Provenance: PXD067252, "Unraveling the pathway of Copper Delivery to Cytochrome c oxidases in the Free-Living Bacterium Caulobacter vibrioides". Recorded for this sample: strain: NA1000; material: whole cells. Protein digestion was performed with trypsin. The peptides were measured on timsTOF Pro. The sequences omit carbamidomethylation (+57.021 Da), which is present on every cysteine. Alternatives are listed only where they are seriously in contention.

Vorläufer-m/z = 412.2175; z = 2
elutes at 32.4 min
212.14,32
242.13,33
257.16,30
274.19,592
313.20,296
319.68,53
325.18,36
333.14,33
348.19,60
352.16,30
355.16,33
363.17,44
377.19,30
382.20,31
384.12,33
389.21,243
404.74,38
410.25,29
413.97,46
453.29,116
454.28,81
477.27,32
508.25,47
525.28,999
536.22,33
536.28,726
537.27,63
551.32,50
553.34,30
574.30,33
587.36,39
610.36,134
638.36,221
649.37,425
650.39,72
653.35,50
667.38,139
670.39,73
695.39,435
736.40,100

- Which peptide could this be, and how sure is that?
  SSLFDVR
Confidence: confident

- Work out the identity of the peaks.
  536.28: y4
274.19: y2
649.37: y5
389.21: y3
736.40: y6
348.19: int. SLF
325.18: y5^2+
257.16: y2-NH3

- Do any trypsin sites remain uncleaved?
  None were missed.

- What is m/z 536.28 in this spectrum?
  The ion y4 gives the peak at m/z 536.28; it corresponds to the last 4 residues (FDVR), charge 1+.